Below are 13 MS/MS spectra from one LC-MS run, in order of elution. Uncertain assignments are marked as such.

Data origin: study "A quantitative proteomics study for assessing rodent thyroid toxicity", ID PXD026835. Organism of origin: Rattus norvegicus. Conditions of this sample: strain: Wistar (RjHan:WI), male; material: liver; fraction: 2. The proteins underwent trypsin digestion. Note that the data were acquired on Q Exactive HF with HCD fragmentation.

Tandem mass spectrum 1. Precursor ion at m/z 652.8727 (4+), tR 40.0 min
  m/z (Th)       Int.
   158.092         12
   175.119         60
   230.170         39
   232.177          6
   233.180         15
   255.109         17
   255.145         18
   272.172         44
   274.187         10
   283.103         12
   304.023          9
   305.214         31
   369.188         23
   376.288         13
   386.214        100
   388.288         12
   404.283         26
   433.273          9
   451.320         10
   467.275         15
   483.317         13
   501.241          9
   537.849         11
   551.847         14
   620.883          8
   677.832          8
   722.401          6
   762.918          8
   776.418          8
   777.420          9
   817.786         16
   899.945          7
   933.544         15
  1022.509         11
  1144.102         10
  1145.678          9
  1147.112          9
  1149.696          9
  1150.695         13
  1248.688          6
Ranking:
  [TMTpro]-VK[TMTpro]EHQESLDK[TMTpro]DNPR via the M+1 peak	99%
Chemical formula: C94[13C]21H190N26[15N]6O35 | Matched intensity: 59% | Protein match: Cytochrome P450 2C11 (Cyp2c11, P08683) | Position in protein: 248-261
Ion assignments: 158.092 = y1-NH3, 175.119 = y1, 255.145 = y2-NH3, 272.172 = y2, 305.214 = intact tag, 369.188 = y3-NH3, 376.288 = a1, 386.214 = y3, 404.283 = b1, 467.275 = y5(2+), 483.317 = b3(2+), 501.241 = y4, 551.847 = b4(2+), 933.544 = y5, 1248.688 = y8

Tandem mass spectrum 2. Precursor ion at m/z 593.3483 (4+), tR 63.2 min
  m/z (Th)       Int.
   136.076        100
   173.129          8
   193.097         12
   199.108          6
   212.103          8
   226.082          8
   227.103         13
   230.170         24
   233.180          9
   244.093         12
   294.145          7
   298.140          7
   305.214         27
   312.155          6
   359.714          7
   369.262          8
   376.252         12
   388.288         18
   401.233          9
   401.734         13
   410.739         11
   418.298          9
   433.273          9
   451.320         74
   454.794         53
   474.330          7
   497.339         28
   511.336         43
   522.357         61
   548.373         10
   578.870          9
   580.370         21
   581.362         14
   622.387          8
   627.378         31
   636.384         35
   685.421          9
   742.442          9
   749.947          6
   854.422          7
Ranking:
  [TMTpro]-K[TMTpro]GNIYSINEGYAK[TMTpro] via the M+1 peak	99%
Chemical formula: C89[13C]21H176N20[15N]6O30 | Matched intensity: 62% | Protein match: Fructose-1,6-bisphosphatase 1 (Fbp1, P19112) | Position in protein: 206-218
Ion assignments: 136.076 = imm(Y), 226.082 = int. NE-H2O, 244.093 = int. NE, 305.214 = intact tag, 369.262 = b1(2+), 451.320 = y1, 454.794 = b3(2+), 511.336 = b4(2+), 522.357 = y2, 627.378 = b6-H2O(2+), 636.384 = b6(2+), 685.421 = y3, 742.442 = y4, 749.947 = b8(2+)

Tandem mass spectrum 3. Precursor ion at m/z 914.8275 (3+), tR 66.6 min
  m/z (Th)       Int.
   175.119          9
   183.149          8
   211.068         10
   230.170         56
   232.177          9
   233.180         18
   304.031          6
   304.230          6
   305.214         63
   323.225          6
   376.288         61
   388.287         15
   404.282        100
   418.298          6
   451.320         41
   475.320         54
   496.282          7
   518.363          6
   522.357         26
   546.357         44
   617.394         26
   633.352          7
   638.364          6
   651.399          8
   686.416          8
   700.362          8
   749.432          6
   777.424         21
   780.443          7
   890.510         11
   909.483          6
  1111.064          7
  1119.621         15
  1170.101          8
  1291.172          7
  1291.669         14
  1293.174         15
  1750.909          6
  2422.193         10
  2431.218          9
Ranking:
  [TMTpro]-VAAAC[Carbamidomethyl]LTSSTAERPLEEEAK[TMTpro] via the M+1 peak	99%
Chemical formula: C104[13C]14H199N27[15N]4O40S | Matched intensity: 67% | Protein match: Glycerate kinase (Glyctk, Q0VGK3) | Position in protein: 354-373
Ion assignments: 305.214 = intact tag, 376.288 = a1, 404.282 = b1, 451.320 = y1, 475.320 = b2, 518.363 = a3, 522.357 = y2, 546.357 = b3, 617.394 = b4, 638.364 = y8(2+), 651.399 = y3, 749.432 = a5, 777.424 = b5, 780.443 = y4, 890.510 = b6, 909.483 = y5, 1119.621 = y7, 1750.909 = y13

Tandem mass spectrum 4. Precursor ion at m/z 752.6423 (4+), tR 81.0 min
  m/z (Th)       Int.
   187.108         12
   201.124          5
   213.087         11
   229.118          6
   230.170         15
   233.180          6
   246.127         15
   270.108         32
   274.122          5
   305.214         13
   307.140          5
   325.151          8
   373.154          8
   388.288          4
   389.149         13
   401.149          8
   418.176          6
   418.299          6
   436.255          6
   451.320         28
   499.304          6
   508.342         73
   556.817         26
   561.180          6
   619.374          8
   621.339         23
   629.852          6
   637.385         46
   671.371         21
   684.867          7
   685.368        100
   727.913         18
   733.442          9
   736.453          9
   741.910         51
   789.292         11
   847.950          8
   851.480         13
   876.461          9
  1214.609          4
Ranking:
  [TMTpro]-MEK[TMTpro]DEQIPDGMC[Carbamidomethyl]IDVEGK[TMTpro] via the M+1 peak	99%
Chemical formula: C109[13C]21H215N25[15N]6O42S3 | Matched intensity: 78% | Protein match: Regucalcin (Rgn, Q03336) | Position in protein: 196-213
Ion assignments: 201.124 = int. ID-CO, 213.087 = int. PD, 229.118 = int. ID, 246.127 = int. C[Carbamidomethyl]I-CO, 270.108 = int. PDG, 274.122 = int. C[Carbamidomethyl]I, 305.214 = intact tag, 389.149 = int. C[Carbamidomethyl]ID, 401.149 = int. PDGM, 436.255 = b1, 451.320 = y1, 499.304 = b3(2+), 508.342 = y2, 556.817 = b4(2+), 561.180 = int. PDGMC[Carbamidomethyl], 619.374 = y3-H2O, 621.339 = b5(2+), 637.385 = y3, 685.368 = b6(2+), 736.453 = y4, 741.910 = b7(2+), 847.950 = b9(2+), 851.480 = y5, 876.461 = b10(2+)

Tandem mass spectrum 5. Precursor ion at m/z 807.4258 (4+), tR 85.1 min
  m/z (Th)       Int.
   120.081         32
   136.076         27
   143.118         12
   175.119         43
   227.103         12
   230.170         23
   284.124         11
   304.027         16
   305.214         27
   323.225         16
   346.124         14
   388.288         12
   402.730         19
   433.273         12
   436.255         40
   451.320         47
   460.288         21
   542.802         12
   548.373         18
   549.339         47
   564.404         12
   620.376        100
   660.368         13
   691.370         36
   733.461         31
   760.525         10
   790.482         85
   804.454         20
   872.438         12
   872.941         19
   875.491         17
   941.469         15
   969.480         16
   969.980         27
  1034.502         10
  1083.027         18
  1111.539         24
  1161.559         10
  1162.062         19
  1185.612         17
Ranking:
  [TMTpro]-MLALGITGPEGHELC[Carbamidomethyl]RPEAVEAEATLR via the M+2 peak	90%
Chemical formula: C132[13C]7H231N37[15N]2O44S2 | Matched intensity: 57% | Protein match: Dihydropyrimidinase (Dpys, Q63150) | Position in protein: 206-232
Ion assignments: 175.119 = y1, 227.103 = int. PE, 284.124 = int. GPE, 305.214 = intact tag, 436.255 = b1, 460.288 = y4, 549.339 = b2, 620.376 = b3, 660.368 = y6, 733.461 = b4, 790.482 = b5, 872.438 = y15(2+), 872.941 = y15(2+) 13C, 969.480 = y17(2+), 969.980 = y17(2+) 13C, 1161.559 = y21(2+), 1162.062 = y21(2+) 13C, 1185.612 = y11

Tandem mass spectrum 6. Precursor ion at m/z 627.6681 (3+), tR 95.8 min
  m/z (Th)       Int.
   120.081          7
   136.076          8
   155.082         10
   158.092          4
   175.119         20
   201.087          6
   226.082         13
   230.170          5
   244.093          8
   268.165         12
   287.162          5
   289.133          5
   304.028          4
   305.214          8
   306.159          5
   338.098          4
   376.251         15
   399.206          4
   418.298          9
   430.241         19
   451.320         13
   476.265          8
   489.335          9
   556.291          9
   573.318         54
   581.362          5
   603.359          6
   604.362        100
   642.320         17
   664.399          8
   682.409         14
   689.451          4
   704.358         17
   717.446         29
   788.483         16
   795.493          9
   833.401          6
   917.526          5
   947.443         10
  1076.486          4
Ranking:
  [TMTpro]-VEALQSGGGQERGMR via the M+2 peak	85%
  another sequence or form	15%
Chemical formula: C70[13C]7H132N24[15N]2O26S | Matched intensity: 37% | Protein match: Cysteine desulfurase (Nfs1, Q99P39) | Position in protein: 272-286
Ion assignments: 158.092 = y1-NH3, 175.119 = y1, 289.133 = y2-NH3, 305.214 = intact tag, 306.159 = y2, 604.362 = b3, 689.451 = a4, 717.446 = b4, 833.401 = y7, 947.443 = y9

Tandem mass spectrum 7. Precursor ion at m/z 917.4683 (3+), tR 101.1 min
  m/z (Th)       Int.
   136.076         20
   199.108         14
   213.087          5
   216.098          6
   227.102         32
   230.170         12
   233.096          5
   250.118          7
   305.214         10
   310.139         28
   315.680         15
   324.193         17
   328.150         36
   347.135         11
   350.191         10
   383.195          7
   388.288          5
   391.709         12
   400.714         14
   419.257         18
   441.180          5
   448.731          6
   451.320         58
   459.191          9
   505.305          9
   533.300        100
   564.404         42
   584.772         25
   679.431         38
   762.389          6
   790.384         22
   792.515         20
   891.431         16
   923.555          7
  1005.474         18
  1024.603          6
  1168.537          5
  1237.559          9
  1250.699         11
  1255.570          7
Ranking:
  [TMTpro]-NNPC[Carbamidomethyl]TNYSMLPETMIDLK[TMTpro] via the M+1 peak	99%
Chemical formula: C106[13C]14H195N25[15N]4O37S3 | Matched intensity: 78%
Ion assignments: 136.076 = imm(Y), 199.108 = int. PE-CO, 216.098 = int. TN, 227.102 = int. PE, 233.096 = int. TM, 305.214 = intact tag, 310.139 = int. PET-H2O, 328.150 = int. PET, 419.257 = b1, 451.320 = y1, 459.191 = int. PETM, 505.305 = a2, 533.300 = b2, 564.404 = y2, 679.431 = y3, 762.389 = a4, 790.384 = b4, 792.515 = y4, 891.431 = b5, 923.555 = y5, 1005.474 = b6, 1024.603 = y6, 1168.537 = b7, 1237.559 = b8-H2O, 1250.699 = y8, 1255.570 = b8

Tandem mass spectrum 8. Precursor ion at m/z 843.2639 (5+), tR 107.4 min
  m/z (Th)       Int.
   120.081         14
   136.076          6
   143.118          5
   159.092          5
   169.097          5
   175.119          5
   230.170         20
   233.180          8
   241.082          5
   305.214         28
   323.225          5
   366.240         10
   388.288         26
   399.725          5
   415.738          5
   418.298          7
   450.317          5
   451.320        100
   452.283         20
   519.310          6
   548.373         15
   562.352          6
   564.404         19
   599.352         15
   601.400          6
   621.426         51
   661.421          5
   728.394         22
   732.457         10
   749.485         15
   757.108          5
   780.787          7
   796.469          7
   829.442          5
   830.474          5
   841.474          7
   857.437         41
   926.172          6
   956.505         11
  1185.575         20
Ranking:
  [TMTpro]-FFEEVNDPAK[TMTpro]NDSLEK[TMTpro]VEEDTLQGLK[TMTpro] via the M+1 peak	90%
Chemical formula: C163[13C]28H304N36[15N]8O60 | Matched intensity: 71% | Protein match: Very long-chain specific acyl-CoA dehydrogenase, mitochondrial (Acadvl, P45953) | Position in protein: 112-137
Ion assignments: 120.081 = imm(F), 169.097 = int. PA, 305.214 = intact tag, 451.320 = y1, 452.283 = b1, 562.352 = int. EK[TMTpro], 564.404 = y2, 599.352 = b2, 601.400 = int. PAK[TMTpro], 621.426 = y3, 661.421 = int. EK[TMTpro]V, 728.394 = b3, 732.457 = y4-NH3, 749.485 = y4, 829.442 = a4, 830.474 = int. PAK[TMTpro]ND, 857.437 = b4, 926.172 = b16(3+), 956.505 = b5, 1185.575 = b7

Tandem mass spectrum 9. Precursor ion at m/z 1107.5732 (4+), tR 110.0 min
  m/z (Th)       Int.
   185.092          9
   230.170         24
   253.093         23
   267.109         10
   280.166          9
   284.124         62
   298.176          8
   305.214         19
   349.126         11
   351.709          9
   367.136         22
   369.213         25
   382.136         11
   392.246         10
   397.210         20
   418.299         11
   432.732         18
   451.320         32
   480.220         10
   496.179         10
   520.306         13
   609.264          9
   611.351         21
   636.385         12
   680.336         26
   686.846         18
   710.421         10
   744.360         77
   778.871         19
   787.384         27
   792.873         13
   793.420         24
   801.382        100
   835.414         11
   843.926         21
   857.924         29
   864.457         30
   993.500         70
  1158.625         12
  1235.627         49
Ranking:
  [TMTpro]-SQC[Carbamidomethyl]LAEIEHDNIPADLPSIAADFVEDK[TMTpro]EVC[Carbamidomethyl]K[TMTpro] via the M+1 peak	99%
Chemical formula: C174[13C]21H312N42[15N]6O63S2 | Matched intensity: 83% | Protein match: Albumin (Alb, P02770) | Position in protein: 311-341
Ion assignments: 185.092 = int. PS, 253.093 = int. HD, 267.109 = int. EH, 280.166 = int. LPS-H2O, 284.124 = int. PAD, 298.176 = int. LPS, 305.214 = intact tag, 367.136 = int. HDN, 369.213 = int. PSIA, 382.136 = int. EHD, 392.246 = b1, 397.210 = int. IPAD, 451.320 = y1, 480.220 = int. HDNI, 496.179 = int. EHDN, 520.306 = b2, 611.351 = y2, 636.385 = y5(2+), 680.336 = b3, 686.846 = b9(2+), 710.421 = y3, 744.360 = b10(2+), 792.873 = b11-NH3(2+), 793.420 = b4, 801.382 = b11(2+), 857.924 = b12(2+), 864.457 = b5, 993.500 = b6, 1158.625 = y15(2+), 1235.627 = b8

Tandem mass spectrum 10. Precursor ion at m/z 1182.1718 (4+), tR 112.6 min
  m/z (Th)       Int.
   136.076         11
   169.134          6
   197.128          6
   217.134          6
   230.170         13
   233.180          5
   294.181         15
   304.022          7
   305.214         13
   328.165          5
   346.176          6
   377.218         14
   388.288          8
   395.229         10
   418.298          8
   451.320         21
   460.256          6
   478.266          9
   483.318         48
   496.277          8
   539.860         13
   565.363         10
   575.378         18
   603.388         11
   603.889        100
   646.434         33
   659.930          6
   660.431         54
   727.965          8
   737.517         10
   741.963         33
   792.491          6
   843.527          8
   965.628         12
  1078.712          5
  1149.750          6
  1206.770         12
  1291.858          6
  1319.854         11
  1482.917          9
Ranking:
  [TMTpro]-K[TMTpro]IDIAGIYPPVTTPFTATAEVDYGK[TMTpro]LEENLNK[TMTpro] via the M+1 peak	90%
Chemical formula: C192[13C]28H351N41[15N]8O63 | Matched intensity: 76% | Protein match: 4-hydroxy-2-oxoglutarate aldolase, mitochondrial (Hoga1, A6JHA2) | Position in protein: 26-57
Ion assignments: 136.076 = imm(Y), 169.134 = int. PV-CO, 197.128 = int. PV, 294.181 = int. PPV, 305.214 = intact tag, 328.165 = int. TPF-H2O, 346.176 = int. TPF, 395.229 = int. PPVT, 451.320 = y1, 483.318 = b3(2+), 496.277 = int. PPVTT, 539.860 = b4(2+), 565.363 = y2, 575.378 = b5(2+), 603.889 = b6(2+), 660.431 = b7(2+), 737.517 = b1, 741.963 = b8(2+), 792.491 = y4, 965.628 = b3, 1078.712 = b4, 1149.750 = b5, 1206.770 = b6, 1291.858 = a7, 1319.854 = b7, 1482.917 = b8

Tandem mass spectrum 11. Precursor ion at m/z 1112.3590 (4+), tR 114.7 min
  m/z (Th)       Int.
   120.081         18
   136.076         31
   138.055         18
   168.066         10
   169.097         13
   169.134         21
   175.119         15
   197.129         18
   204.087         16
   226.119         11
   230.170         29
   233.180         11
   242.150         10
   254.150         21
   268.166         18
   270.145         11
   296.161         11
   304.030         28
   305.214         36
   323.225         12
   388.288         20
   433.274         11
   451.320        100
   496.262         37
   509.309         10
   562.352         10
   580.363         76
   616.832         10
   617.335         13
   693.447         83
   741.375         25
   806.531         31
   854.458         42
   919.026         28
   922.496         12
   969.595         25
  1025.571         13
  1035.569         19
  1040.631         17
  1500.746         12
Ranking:
  [TMTpro]-ESGYLHIQATK[TMTpro]PDTVGC[Carbamidomethyl]ALNDSPVGLAAYILEK[TMTpro] via the M+3 peak	85%
  another sequence or form	15%
Chemical formula: C180[13C]21H323N43[15N]6O60S | Matched intensity: 68% | Protein match: Epoxide hydrolase 1 (Ephx1, P07687) | Position in protein: 296-328
Ion assignments: 136.076 = imm(Y), 169.134 = int. PV-CO, 197.129 = int. PV, 242.150 = int. IQ, 254.150 = int. PVG, 305.214 = intact tag, 451.320 = y1, 496.262 = b6(2+), 509.309 = int. PVGLAA, 562.352 = y2-H2O, 580.363 = y2, 616.832 = b8(2+), 617.335 = b8(2+) 13C, 693.447 = y3, 741.375 = b4, 806.531 = y4, 854.458 = b5, 919.026 = b11(2+), 969.595 = y5, 1040.631 = y6

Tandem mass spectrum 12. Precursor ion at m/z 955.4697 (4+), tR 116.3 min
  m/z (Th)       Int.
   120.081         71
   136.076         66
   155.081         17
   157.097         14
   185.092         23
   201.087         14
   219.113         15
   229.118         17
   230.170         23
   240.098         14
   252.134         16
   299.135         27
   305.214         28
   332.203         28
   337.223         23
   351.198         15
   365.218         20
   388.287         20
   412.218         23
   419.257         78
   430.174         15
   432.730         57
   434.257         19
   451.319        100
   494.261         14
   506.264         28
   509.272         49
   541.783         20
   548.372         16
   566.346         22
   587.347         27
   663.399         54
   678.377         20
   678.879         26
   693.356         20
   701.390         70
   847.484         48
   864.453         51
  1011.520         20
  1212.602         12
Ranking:
  [TMTpro]-NPANYFAEVEQMAFDPSNM[Oxidation]PPGIEPSPDK[TMTpro] via the M+2 peak	45%
  [TMTpro]-NPANYFAEVEQM[Oxidation]AFDPSNMPPGIEPSPDK[TMTpro] via the M+2 peak	40%
  another sequence or form	15%
Protein match: Catalase (Cat, P04762) | Position in protein: 321-349
Ion assignments (first sequence): 120.081 = imm(F), 136.076 = imm(Y), 155.081 = int. PG, 157.097 = int. PS-CO, 185.092 = int. PS, 201.087 = int. AE, 219.113 = int. FA, 229.118 = int. EV, 252.134 = int. PPG, 299.135 = int. PSN, 305.214 = intact tag, 332.203 = y3(2+), 365.218 = int. PPGI, 419.257 = b1, 451.319 = y1, 494.261 = int. PPGIE, 566.346 = y2, 587.347 = b3, 663.399 = y3, 701.390 = b4, 847.484 = y5, 864.453 = b5, 1011.520 = b6

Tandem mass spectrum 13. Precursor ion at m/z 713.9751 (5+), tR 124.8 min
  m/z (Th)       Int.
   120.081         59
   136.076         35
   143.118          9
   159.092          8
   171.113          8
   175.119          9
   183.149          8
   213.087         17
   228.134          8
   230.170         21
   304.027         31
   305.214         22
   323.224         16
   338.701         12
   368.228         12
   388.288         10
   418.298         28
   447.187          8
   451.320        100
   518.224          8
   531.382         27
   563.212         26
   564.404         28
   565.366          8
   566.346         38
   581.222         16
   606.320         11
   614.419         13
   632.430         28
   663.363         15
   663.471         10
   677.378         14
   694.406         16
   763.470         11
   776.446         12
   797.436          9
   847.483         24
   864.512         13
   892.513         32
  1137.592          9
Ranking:
  [TMTpro]-LLTMEMNPDYAAITQQMLNFAGLQDK[TMTpro] via the M+1 peak	90%
Chemical formula: C145[13C]14H256N34[15N]4O47S3 | Matched intensity: 68% | Protein match: Catechol O-methyltransferase (Comt, P22734) | Position in protein: 129-154
Ion assignments: 120.081 = imm(F), 136.076 = imm(Y), 143.118 = int. GL-CO, 171.113 = int. GL, 213.087 = int. PD, 228.134 = int. LN, 305.214 = intact tag, 338.701 = y3-H2O(2+), 418.298 = b1, 447.187 = int. PDYA, 451.320 = y1, 518.224 = int. PDYAA, 531.382 = b2, 566.346 = y2, 614.419 = b3-H2O, 632.430 = b3, 677.378 = y3-NH3, 694.406 = y3, 763.470 = b4, 847.483 = y5-NH3, 864.512 = y5, 892.513 = b5, 1137.592 = b7